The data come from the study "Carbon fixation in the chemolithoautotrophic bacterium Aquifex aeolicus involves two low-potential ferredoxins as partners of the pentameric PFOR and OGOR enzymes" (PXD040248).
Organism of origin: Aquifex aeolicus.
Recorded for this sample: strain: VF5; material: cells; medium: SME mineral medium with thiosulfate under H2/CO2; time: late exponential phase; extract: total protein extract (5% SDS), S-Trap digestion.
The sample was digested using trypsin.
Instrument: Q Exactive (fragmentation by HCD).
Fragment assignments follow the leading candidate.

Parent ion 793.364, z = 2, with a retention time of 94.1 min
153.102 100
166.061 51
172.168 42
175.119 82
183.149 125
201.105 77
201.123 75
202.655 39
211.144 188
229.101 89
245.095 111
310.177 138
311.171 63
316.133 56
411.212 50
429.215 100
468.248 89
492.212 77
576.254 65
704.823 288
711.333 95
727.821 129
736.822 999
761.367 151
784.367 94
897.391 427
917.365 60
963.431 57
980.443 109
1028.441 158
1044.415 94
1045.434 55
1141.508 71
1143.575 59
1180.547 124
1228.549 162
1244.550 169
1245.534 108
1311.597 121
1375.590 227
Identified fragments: 183.149: a(2); 201.105: internal PM-CO; 201.123: internal SL; 211.144: b(2); 229.101: internal PM; 310.177: y(2); 316.133: internal PMS; 411.212: b(4)-H2O; 429.215: b(4); 468.248: y(4); 576.254: internal PMSLM(+15.99); 704.823: y(13)-CH4SO++; 711.333: y(6); 727.821: y(13)-H2O++; 736.822: y(13)++; 761.367: prec-CH4SO++; 784.367: prec-H2O++; 897.391: y(8); 1044.415: y(9); 1180.547: y(11)-CH4SO; 1244.550: y(11); 1311.597: y(12)-CH4SO; 1375.590: y(12)
Putative peptide: IPMSLM(+15.99)GENEGTYK (prob. 70%); or IPM(+15.99)SLMGENEGTYK (prob. 30%)
The site of the modification is ambiguous.
Protein match: NADH dehydrogenase I chain G (nuoG, O66748) | Organism: Aquifex aeolicus